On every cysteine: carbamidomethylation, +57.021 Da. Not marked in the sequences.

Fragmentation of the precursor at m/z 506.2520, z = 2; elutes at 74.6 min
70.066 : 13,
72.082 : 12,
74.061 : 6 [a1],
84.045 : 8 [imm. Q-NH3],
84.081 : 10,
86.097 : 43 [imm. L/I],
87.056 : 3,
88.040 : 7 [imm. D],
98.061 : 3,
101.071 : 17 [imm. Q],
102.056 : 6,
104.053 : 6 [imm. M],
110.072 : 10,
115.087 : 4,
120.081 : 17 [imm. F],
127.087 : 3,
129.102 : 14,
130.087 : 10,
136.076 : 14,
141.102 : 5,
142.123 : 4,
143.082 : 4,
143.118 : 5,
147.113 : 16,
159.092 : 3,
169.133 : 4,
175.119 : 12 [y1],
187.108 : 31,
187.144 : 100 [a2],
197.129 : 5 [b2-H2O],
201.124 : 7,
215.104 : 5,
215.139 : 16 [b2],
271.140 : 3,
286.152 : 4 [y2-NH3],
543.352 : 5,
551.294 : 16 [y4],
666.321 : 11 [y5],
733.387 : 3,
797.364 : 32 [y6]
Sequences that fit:
1. TIMDTFQR (very high)
Mods: none | Calculated mass: 1010.4855 Da | Precursor error: +3.9 ppm | Share of listed intensity explained: 60% | Backbone bonds with an ion: 4 of 7 | Organism: Caenorhabditis elegans | Neutral mass: 1010.489 Da

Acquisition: The study covers Caenorhabditis elegans and Homo sapiens. Proteins were digested with trypsin. Acquisition details: instrument Q Exactive HF, fragmentation HCD.